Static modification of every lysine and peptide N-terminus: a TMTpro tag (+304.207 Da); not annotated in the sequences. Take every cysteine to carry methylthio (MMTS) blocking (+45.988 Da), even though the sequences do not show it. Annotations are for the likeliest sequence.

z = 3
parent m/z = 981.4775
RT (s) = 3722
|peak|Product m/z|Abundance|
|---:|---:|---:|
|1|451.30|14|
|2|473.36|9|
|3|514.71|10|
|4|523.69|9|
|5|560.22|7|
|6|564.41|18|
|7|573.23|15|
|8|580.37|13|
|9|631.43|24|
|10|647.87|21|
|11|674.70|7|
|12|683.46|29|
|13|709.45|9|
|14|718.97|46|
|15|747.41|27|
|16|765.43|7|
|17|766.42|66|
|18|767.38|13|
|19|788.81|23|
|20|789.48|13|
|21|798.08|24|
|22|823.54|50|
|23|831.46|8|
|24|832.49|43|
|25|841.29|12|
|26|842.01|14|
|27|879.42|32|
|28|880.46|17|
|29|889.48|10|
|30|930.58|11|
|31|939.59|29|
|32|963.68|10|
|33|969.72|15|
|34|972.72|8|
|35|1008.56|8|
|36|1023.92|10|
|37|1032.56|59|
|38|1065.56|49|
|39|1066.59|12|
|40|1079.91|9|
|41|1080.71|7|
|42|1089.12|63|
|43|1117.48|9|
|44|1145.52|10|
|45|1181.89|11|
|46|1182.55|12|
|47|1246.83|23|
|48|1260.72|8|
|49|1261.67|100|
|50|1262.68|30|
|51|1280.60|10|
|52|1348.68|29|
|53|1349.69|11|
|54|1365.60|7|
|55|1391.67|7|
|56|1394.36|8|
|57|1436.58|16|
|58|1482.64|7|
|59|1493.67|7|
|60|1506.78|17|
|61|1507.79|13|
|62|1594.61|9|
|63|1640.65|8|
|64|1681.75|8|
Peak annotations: 1261.67 (y9), 766.42 (y4), 1089.12 (b18²⁺), 1032.56 (b17²⁺), 1065.56 (y7), 718.97 (b10²⁺), 832.49 (b13-H2O²⁺), 879.42 (y5), 1262.68 (y9 13C), 939.59 (b15²⁺), 683.46 (b9²⁺), 1348.68 (y10), 747.41 (b11²⁺), 631.43 (y9²⁺), 798.08 (b12²⁺), 788.81 (b12-H2O²⁺), 1246.83 (b21²⁺), 647.87 (b8²⁺), 1506.78 (y12), 880.46 (y5 13C), 1436.58 (b10), 573.23 (b7²⁺), 451.30 (y1), 580.37 (y2), 767.38 (y4 13C), 1507.79 (y12 13C), 789.48 (y13²⁺ or b12-NH3²⁺), 841.29 (b13²⁺), 1066.59 (y7 13C), 1181.89 (b20²⁺), 1349.69 (y10 13C), 930.58 (b15-H2O²⁺), 1145.52 (b7), 1023.92 (b17-NH3²⁺ or b17-H2O²⁺), 709.45 (y3), 523.69 (b6²⁺), 1117.48 (b19²⁺), 473.36 (b5²⁺), 1594.61 (b12), 831.46 (b4), 1008.56 (y6), 1681.75 (b13), 1493.67 (b11), 1365.60 (b9)
Best match: EMEHNTVCAAGTSPVGEIGEEK - very high, 99%
Modified residues: only the fixed ones
Chemical formula: C110[13C]14H202N28[15N]4O43S3
Intensity explained: 81%
Backbone bonds with an ion: 17 of 21
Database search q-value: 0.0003
Protein match: Protein SON (SON, P18583)
Position in protein: 1544-1565
Stretches of unproven order: E1-H4, P14-V15

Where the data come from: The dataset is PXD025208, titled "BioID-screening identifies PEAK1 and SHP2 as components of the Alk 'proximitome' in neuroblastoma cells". Species of origin: Homo sapiens. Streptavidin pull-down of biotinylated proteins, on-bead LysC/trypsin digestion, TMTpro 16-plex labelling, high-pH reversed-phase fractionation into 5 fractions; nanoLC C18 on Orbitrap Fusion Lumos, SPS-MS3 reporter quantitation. The sample: strain: neuroblastoma cell line expressing inducible ALK-BirA*; material: cells; extract: streptavidin pull-down of biotinylated proteins. Proteins were cut into peptides with trypsin. Data were collected with CID fragmentation on Orbitrap Fusion Lumos. Low-resolution MS/MS; allow 0.5 m/z on fragment masses.